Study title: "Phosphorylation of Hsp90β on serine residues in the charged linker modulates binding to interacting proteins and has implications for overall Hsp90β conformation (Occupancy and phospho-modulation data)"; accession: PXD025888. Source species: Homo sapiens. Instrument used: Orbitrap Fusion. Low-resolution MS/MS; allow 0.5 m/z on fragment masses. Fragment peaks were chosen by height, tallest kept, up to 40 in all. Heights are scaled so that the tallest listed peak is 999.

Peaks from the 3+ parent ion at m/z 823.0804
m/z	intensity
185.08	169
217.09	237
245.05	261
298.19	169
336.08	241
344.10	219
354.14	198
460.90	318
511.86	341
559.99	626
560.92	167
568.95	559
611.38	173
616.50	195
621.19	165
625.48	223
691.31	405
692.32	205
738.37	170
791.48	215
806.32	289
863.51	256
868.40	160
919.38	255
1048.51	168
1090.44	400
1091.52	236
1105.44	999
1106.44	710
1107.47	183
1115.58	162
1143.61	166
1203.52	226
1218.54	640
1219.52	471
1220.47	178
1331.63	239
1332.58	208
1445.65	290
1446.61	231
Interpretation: ESHATLVFHNLLGEIDQQYSR[Label:13C(6)15N(4)]
Confidence in the match: near certain
PTMs: a heavy SILAC label on R21; Chemical formula: C102[13C]6H165N27[15N]4O35; Precursor error: +1.1 ppm; Intensity explained: 72%; Bonds covered: 12 of 20; Measured neutral mass: 2466.219 Da; Residues whose order the peaks leave open: E1-S2, A4-V7, F8-H9, Q17-S20
Interpreted peaks: y1 = 185.08 | y5 = 691.31 | y6 = 806.32 | y7 = 919.38 | y8 = 1048.51 | y9 = 1105.44 | y10 = 1218.54 | y11 = 1331.63 | y12 = 1445.65 | b2 = 217.09 | b3 = 354.14 | b7 = 738.37 | b9++ = 511.86 | b10++ = 568.95 | b11++ = 625.48 | b3-H2O = 336.08 | b6-H2O = 621.19 | b8-NH3 = 868.40 | b10-H2O++ = 559.99 | b11-H2O++ = 616.50 | y5 isotope = 692.32 | y9 isotope = 1106.44 | y10 isotope = 1219.52 | y11 isotope = 1332.58 | y12 isotope = 1446.61